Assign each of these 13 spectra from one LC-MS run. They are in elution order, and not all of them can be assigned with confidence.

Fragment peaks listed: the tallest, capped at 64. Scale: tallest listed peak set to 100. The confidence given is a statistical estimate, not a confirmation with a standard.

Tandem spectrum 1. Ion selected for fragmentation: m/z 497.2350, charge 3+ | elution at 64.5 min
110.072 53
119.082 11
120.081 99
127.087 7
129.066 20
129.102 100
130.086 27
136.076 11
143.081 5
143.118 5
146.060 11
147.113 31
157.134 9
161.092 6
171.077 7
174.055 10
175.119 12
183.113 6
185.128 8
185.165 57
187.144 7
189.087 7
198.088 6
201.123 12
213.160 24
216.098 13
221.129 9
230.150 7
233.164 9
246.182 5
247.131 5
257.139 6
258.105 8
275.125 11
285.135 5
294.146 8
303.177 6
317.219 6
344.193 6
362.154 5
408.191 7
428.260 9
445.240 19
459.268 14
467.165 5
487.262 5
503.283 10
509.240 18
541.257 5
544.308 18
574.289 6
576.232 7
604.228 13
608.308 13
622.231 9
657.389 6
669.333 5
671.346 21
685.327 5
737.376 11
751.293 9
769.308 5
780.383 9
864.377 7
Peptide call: EW[+31.9898]HHFLVTNM[+15.9949]K
Assignment confidence: strong
Competing matches: none
Precursor mass error: +0.8 ppm
Explained intensity: 51%
Bonds covered: 7 of 10
Explained peaks:
- 147.113: y1
- 294.146: y2
- 408.191: y3
- 509.240: y4
- 608.308: y5
- 622.231: b4
- 769.308: b5
- 129.102: y1-H2O
- 130.086: y1-NH3
- 230.150: y2-CH4SO
- 344.193: y3-CH4SO
- 445.240: y4-CH4SO
- 544.308: y5-CH4SO
- 657.389: y6-CH4SO
- 467.165: b3-H2O
- 604.228: b4-H2O
- 751.293: b5-H2O
- 864.377: b6-H2O
- 110.072: imm. H
- 120.081: imm. F

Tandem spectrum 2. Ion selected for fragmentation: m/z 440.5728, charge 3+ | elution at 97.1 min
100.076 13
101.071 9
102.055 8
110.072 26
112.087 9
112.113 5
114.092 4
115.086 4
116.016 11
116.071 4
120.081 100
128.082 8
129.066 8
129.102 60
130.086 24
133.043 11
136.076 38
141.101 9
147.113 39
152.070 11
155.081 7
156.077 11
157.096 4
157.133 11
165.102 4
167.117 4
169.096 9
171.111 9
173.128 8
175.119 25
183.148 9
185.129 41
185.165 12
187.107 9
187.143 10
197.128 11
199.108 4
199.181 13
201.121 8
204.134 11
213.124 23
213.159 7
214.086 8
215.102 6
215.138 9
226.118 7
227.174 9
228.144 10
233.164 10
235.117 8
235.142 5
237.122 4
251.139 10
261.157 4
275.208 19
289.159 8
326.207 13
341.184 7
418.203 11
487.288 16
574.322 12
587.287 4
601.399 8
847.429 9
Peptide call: [+42.0106]-AVIFC[+57.0215]LSPDKK
Assignment confidence: strong
Competing matches: none
Precursor mass error: +0.8 ppm
Explained intensity: 46%
Bonds covered: 7 of 10
Explained peaks:
- 147.113: y1
- 275.208: y2
- 487.288: y4
- 574.322: y5
- 847.429: y7
- 213.124: b2
- 326.207: b3
- 129.102: y1-H2O
- 130.086: y1-NH3
- 187.107: y3-NH3^2
- 235.142: y4-H2O^2
- 185.129: a2
- 341.184: internal-PDK
- 120.081: imm. F
- 133.043: imm. C(cam)

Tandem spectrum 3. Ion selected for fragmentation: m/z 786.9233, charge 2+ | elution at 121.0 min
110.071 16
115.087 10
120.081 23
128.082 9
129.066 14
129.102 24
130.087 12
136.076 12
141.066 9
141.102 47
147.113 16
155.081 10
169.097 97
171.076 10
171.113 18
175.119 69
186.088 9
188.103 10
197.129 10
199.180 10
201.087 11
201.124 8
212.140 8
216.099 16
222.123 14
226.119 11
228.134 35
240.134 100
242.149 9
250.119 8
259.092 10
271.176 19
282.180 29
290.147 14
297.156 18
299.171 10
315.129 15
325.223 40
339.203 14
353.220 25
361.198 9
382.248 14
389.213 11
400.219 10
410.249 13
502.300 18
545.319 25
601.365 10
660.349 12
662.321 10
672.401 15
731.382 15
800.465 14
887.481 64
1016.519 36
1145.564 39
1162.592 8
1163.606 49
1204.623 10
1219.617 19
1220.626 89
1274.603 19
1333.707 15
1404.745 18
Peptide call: APALGP[+15.9949]YSQAVLVDR
Assignment confidence: moderate
Competing matches: none
Explained peaks:
- 175.119: y1
- 290.147: y2
- 389.213: y3
- 502.300: y4
- 601.365: y5
- 672.401: y6
- 800.465: y7
- 887.481: y8
- 1163.606: y10
- 1220.626: y11
- 1333.707: y12
- 1404.745: y13
- 169.097: b2
- 240.134: b3
- 353.220: b4
- 222.123: b3-H2O
- 141.102: a2
- 212.140: a3
- 325.223: a4
- 171.076: internal-GP[+15.9949]
- 171.113: internal-LG
- 188.103: internal-SQ-CO
- 216.099: internal-SQ
- 242.149: internal-ALG
- 282.180: internal-PAL
- 299.171: internal-QAV
- 339.203: internal-PALG
- 136.076: imm. Y

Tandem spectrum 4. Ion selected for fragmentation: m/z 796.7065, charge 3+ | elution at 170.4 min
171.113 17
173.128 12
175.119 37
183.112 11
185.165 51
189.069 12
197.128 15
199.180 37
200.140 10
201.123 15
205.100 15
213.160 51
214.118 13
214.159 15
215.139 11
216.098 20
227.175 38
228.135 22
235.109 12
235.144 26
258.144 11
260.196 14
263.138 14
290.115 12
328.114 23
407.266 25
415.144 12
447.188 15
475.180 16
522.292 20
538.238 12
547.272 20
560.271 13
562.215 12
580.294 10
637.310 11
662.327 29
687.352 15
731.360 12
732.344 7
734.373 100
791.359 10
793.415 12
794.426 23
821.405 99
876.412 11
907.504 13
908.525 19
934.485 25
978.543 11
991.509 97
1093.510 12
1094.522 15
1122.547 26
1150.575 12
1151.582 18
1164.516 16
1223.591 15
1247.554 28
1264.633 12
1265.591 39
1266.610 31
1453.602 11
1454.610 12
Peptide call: VYFHPM[+15.9949]TNSATMGLSPDDFLK isolated at M+1
Assignment confidence: strong
Competing matches: none
Explained intensity: 53%
Bonds covered: 13 of 20
Explained peaks:
- 260.196: y2
- 407.266: y3
- 522.292: y4
- 637.310: y5
- 734.373: y6
- 821.405: y7
- 934.485: y8
- 991.509: y9
- 1122.547: y10
- 1223.591: y11
- 263.138: b2
- 547.272: b4
- 791.359: b6
- 1164.516: b10
- 1453.602: b13
- 538.238: b9-H2O^2
- 1247.554: b11-H2O
- 235.144: a2
- 171.113: internal-GL
- 173.128: internal-LS-CO
- 183.112: internal-LS-H2O
- 189.069: internal-MG
- 201.123: internal-LS
- 216.098: internal-TN
- 258.144: internal-GLS
- 290.115: internal-TMG
- 328.114: internal-PDD
- 415.144: internal-SPDD
- 475.180: internal-PDDF
- 1454.610: b13 iso1

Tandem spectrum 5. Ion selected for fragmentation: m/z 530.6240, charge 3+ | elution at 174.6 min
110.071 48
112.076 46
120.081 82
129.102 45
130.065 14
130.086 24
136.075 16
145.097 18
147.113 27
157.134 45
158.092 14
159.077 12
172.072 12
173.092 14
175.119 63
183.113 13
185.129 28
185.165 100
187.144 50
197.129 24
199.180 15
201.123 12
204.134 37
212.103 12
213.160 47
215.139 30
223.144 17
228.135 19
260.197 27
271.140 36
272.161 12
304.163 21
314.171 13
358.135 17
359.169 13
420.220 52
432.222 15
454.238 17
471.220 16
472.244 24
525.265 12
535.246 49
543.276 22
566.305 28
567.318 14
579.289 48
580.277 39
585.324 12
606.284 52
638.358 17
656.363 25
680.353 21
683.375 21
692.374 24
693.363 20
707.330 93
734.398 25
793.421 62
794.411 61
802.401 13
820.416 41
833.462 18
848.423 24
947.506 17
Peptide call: IASAIEAILTADSASR isolated at M+1
Assignment confidence: very strong
Competing matches: none
Explained intensity: 28%
Bonds covered: 10 of 15
Explained peaks:
- 175.119: y1
- 420.220: y4
- 535.246: y5
- 606.284: y6
- 707.330: y7
- 820.416: y8
- 185.129: b2
- 272.161: b3
- 585.324: b6
- 656.363: b7
- 158.092: y1-NH3
- 802.401: y8-H2O
- 567.318: b6-H2O
- 157.134: a2
- 314.171: internal-AIE

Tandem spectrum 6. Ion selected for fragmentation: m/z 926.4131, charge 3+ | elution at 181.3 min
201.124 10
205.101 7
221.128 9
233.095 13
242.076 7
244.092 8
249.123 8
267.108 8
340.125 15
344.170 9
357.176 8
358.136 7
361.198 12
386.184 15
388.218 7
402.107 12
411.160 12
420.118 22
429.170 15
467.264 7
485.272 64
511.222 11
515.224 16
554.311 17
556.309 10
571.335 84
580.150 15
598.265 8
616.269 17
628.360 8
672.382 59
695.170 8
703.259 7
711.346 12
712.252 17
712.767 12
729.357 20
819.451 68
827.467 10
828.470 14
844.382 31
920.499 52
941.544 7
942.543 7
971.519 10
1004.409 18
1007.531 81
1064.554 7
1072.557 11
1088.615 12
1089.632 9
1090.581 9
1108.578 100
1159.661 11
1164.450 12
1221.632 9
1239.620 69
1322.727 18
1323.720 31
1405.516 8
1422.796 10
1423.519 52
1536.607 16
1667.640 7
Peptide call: TFHETLDC[+57.0215]C[+57.0215]GSDIMTSTFTPLWR isolated at M+2
Assignment confidence: very strong
Competing matches: none
Explained intensity: 67%
Bonds covered: 17 of 22
Explained peaks:
- 361.198: y2
- 571.335: y4
- 672.382: y5
- 819.451: y6
- 920.499: y7
- 1007.531: y8
- 1108.578: y9
- 1239.620: y10
- 249.123: b2
- 386.184: b3
- 515.224: b4
- 616.269: b5
- 729.357: b6
- 844.382: b7
- 1004.409: b8
- 1164.450: b9
- 1423.519: b12
- 1536.607: b13
- 1667.640: b14
- 344.170: y2-NH3
- 554.311: y4-NH3
- 598.265: b5-H2O
- 711.346: b6-H2O
- 1405.516: b12-H2O
- 703.259: b12-H2O^2
- 221.128: a2
- 205.101: internal-MT-CO
- 233.095: internal-MT
- 267.108: internal-HE
- 420.118: internal-C[+57.0215]GSD

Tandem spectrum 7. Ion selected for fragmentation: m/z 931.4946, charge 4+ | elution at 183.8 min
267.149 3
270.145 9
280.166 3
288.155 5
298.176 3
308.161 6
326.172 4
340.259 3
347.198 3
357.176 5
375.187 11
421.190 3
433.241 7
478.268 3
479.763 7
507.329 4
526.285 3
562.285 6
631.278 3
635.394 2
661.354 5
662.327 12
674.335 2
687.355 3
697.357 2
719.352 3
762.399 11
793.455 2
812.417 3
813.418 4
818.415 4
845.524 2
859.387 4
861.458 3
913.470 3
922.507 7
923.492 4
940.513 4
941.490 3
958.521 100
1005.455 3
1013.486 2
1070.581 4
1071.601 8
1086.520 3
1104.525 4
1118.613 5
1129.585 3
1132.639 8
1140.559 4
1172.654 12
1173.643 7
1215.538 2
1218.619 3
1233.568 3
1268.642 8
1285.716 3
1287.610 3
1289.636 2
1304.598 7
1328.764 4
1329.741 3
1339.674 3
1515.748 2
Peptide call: SSLSPDGM[+15.9949]LTVEAPLPKPAIQSAEITIPVTVESQAK isolated at M+2
Assignment confidence: strong
Competing matches: none
Explained intensity: 60%
Bonds covered: 14 of 35
Explained peaks:
- 433.241: y4
- 562.285: y5
- 661.354: y6
- 762.399: y7
- 958.521: y9
- 479.763: y9^2
- 1071.601: y10
- 1172.654: y11
- 288.155: b3
- 375.187: b4
- 1005.455: b10
- 1104.525: b11
- 1233.568: b12
- 1304.598: b13
- 1218.619: b24^2
- 940.513: y9-H2O
- 941.490: y9-NH3
- 270.145: b3-H2O
- 357.176: b4-H2O
- 1086.520: b11-H2O
- 280.166: internal-LSP-H2O
- 298.176: internal-LSP
- 507.329: internal-PKPAI
- 526.285: internal-PVTVE
- 631.278: internal-PDGM[+15.9949]LT

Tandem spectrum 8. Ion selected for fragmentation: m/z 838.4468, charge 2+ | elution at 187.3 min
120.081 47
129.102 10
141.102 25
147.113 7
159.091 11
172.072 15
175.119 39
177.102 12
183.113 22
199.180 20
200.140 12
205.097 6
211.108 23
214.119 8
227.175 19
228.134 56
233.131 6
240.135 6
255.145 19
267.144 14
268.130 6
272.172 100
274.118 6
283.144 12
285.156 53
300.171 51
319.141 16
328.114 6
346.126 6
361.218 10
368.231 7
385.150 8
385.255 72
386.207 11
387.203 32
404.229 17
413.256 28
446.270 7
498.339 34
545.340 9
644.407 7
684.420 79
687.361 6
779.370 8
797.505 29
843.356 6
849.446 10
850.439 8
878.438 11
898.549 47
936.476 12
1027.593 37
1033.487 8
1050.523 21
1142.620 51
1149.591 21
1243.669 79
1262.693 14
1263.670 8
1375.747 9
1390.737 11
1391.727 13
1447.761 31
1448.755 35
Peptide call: LNGFTDETIWILPR isolated at M+1
Assignment confidence: very strong
Competing matches: none
Explained intensity: 75%
Bonds covered: 12 of 13
Explained peaks:
- 175.119: y1
- 272.172: y2
- 385.255: y3
- 498.339: y4
- 684.420: y5
- 797.505: y6
- 898.549: y7
- 1027.593: y8
- 1142.620: y9
- 1243.669: y10
- 1390.737: y11
- 1447.761: y12
- 228.134: b2
- 285.156: b3
- 255.145: y2-NH3
- 368.231: y3-NH3
- 687.361: y11-NH3^2
- 211.108: b2-NH3
- 267.144: b3-H2O
- 268.130: b3-NH3
- 200.140: a2
- 172.072: internal-NG
- 177.102: internal-GF-CO
- 199.180: internal-IL-CO
- 205.097: internal-GF
- 227.175: internal-IL
- 300.171: internal-IW
- 319.141: internal-NGF
- 328.114: internal-TDE-H2O
- 346.126: internal-TDE
- 413.256: internal-IWI
- 120.081: imm. F
- 159.091: imm. W
- 1448.755: y12 iso1

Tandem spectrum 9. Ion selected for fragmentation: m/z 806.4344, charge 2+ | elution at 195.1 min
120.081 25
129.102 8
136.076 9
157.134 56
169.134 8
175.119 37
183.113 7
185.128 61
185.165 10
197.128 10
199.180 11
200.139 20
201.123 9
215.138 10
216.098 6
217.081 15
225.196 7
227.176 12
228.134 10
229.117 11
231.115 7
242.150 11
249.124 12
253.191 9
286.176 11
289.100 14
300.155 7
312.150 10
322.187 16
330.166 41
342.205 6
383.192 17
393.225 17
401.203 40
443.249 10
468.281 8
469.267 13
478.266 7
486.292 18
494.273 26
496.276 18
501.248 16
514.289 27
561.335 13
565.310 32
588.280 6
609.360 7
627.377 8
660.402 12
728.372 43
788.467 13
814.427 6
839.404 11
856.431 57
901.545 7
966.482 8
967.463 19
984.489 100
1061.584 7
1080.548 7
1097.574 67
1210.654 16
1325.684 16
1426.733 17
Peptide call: ALTDLLQQYATAFR isolated at M+1
Assignment confidence: very strong
Competing matches: none
Explained intensity: 79%
Bonds covered: 12 of 13
Explained peaks:
- 175.119: y1
- 322.187: y2
- 393.225: y3
- 494.273: y4
- 565.310: y5
- 728.372: y6
- 856.431: y7
- 984.489: y8
- 1097.574: y9
- 1210.654: y10
- 1325.684: y11
- 1426.733: y12
- 185.128: b2
- 286.176: b3
- 401.203: b4
- 514.289: b5
- 627.377: b6
- 839.404: y7-NH3
- 966.482: y8-H2O
- 967.463: y8-NH3
- 1080.548: y9-NH3
- 383.192: b4-H2O
- 496.276: b5-H2O
- 609.360: b6-H2O
- 157.134: a2
- 486.292: a5
- 197.128: internal-LT-H2O
- 199.180: internal-LL-CO
- 201.123: internal-DL-CO
- 215.138: internal-LT
- 217.081: internal-TD
- 227.176: internal-LL
- 229.117: internal-DL
- 242.150: internal-LQ
- 330.166: internal-LTD
- 342.205: internal-DLL
- 443.249: internal-LTDL
- 120.081: imm. F
- 136.076: imm. Y

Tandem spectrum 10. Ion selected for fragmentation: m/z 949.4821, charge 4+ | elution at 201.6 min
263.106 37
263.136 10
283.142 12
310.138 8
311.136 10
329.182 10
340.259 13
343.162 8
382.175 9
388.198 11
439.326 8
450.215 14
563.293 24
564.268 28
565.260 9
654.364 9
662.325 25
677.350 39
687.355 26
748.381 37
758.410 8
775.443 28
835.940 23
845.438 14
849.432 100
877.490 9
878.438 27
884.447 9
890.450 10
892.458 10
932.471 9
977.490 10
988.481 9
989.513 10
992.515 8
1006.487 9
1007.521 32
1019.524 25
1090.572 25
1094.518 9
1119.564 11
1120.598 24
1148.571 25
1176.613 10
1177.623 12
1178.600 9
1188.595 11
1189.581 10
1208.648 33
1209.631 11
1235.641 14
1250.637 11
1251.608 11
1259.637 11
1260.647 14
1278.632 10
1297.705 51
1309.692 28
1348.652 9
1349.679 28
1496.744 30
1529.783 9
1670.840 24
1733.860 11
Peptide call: AALPSHVVTMLDNFPTNLHPMSQLSAAVTALNSESK isolated at M+3
Assignment confidence: strong
Competing matches: none
Explained intensity: 48%
Bonds covered: 17 of 35
Explained peaks:
- 450.215: y4
- 564.268: y5
- 677.350: y6
- 748.381: y7
- 849.432: y8
- 1019.524: y10
- 1090.572: y11
- 1177.623: y12
- 1733.860: y17
- 992.515: y19^2
- 1148.571: y22^2
- 1006.487: y28^3
- 775.443: b8
- 1007.521: b10
- 1120.598: b11
- 1235.641: b12
- 1349.679: b13
- 1496.744: b14
- 1251.608: b23^2
- 989.513: b10-H2O
- 1178.600: b22-H2O^2
- 329.182: internal-TNL
- 563.293: internal-PTNLH

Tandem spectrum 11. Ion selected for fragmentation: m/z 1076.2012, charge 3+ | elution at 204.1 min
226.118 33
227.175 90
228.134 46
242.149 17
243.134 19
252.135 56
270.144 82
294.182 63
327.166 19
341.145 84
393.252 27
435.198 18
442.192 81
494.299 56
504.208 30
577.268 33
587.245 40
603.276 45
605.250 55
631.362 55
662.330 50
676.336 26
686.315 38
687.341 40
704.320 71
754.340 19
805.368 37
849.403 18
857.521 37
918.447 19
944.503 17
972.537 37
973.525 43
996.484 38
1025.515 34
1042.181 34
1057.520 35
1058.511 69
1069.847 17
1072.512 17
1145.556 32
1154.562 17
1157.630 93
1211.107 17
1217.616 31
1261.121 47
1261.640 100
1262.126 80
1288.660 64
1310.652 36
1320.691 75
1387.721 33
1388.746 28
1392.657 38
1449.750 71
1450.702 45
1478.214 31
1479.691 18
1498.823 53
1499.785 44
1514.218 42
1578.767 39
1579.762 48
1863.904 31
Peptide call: TPAGDYVTLEEGKGDLEEYGQDLLHTVFK isolated at M+2
Assignment confidence: very strong
Competing matches: none
Explained intensity: 58%
Bonds covered: 18 of 28
Explained peaks:
- 294.182: y2
- 393.252: y3
- 494.299: y4
- 631.362: y5
- 857.521: y7
- 972.537: y8
- 1157.630: y10
- 1320.691: y11
- 1449.750: y12
- 1578.767: y13
- 1863.904: y16
- 1261.121: y22^2
- 1310.652: y23^2
- 1478.214: y26^2
- 270.144: b3
- 327.166: b4
- 442.192: b5
- 605.250: b6
- 704.320: b7
- 805.368: b8
- 918.447: b9
- 1145.556: y20-NH3^2
- 252.135: b3-H2O
- 587.245: b6-H2O
- 686.315: b7-H2O
- 242.149: a3
- 1069.847: prec-NH3^3
- 226.118: internal-PAG
- 227.175: internal-LL
- 243.134: internal-LE
- 341.145: internal-PAGD
- 504.208: internal-PAGDY
- 603.276: internal-PAGDYV
- 1579.762: y13 iso1

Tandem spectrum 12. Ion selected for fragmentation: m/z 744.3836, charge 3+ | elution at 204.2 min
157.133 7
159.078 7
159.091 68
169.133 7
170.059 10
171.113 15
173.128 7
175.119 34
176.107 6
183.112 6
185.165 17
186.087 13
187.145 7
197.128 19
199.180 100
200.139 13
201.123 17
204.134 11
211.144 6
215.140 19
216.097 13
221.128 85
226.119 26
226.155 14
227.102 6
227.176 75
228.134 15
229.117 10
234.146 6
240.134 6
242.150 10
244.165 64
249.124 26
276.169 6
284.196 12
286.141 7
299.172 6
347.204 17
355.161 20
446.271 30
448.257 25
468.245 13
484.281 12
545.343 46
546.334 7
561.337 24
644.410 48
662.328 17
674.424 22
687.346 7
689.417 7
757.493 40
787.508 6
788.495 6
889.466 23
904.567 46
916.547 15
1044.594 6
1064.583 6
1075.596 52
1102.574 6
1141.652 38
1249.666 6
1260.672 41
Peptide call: TFWTTTGM[+15.9949]FPQELIIGFPK isolated at M+1
Assignment confidence: moderate
Competing matches: TFW[+15.9949]TTTGMFPQELIIGFPK isolated at M+1 [very weak]
The site of the modification is ambiguous.
Explained peaks for the leading candidate:
- 244.165: y2
- 448.257: y4
- 561.337: y5
- 674.424: y6
- 787.508: y7
- 916.547: y8
- 1044.594: y9
- 1141.652: y10
- 249.124: b2
- 226.155: y2-H2O
- 889.466: y16-H2O^2
- 221.128: a2
- 284.196: internal-IIG
- 355.161: internal-PQE
- 468.245: internal-PQEL
- 159.091: imm. W

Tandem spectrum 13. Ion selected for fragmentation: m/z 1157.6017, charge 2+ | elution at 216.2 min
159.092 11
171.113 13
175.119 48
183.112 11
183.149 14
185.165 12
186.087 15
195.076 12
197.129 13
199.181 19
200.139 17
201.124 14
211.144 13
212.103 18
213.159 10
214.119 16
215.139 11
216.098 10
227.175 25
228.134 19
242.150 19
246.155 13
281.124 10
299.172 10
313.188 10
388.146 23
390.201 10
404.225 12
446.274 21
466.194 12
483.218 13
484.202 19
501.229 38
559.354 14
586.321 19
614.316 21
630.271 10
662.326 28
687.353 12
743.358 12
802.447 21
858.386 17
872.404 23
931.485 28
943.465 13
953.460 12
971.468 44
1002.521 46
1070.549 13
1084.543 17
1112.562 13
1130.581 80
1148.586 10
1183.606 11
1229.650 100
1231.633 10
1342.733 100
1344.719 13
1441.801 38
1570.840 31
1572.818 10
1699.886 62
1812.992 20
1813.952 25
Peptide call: LNSGQ[+0.9840]IEEVIVQAENELSLAR isolated at M+1
Assignment confidence: weak
Competing matches: LN[+0.9840]SGQIEEVIVQAENELSLAR isolated at M+1 [very weak]
Explained peaks for the leading candidate:
- 175.119: y1
- 246.155: y2
- 446.274: y4
- 559.354: y5
- 802.447: y7
- 931.485: y8
- 1002.521: y9
- 1130.581: y10
- 1229.650: y11
- 1342.733: y12
- 1441.801: y13
- 1570.840: y14
- 1699.886: y15
- 1812.992: y16
- 228.134: b2
- 501.229: b5
- 614.316: b6
- 743.358: b7
- 872.404: b8
- 971.468: b9
- 1084.543: b10
- 1183.606: b11
- 1112.562: y10-H2O
- 483.218: b5-H2O
- 484.202: b5-NH3
- 953.460: b9-H2O
- 200.139: a2
- 586.321: a6
- 1148.586: prec-NH3^2
- 183.112: internal-LS-H2O
- 185.165: internal-VI-CO
- 201.124: internal-LS
- 213.159: internal-VI
- 299.172: internal-VQA
- 388.146: internal-NSGQ[+0.9840]

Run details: The sample analysed here came from Taeniopygia guttata. The study characterises the germline-restricted chromosome (GRC) of the zebra finch and tests whether GRC-linked gene paralogs are translated. Testes from seven males and ovaries from two females were analysed by gel-fractionated shotgun proteomics, searching for peptides specific to GRC-linked versus autosomal paralogs. Proteins were cut into peptides with trypsin. Tandem mass spectra were obtained on Q Exactive by means of HCD fragmentation.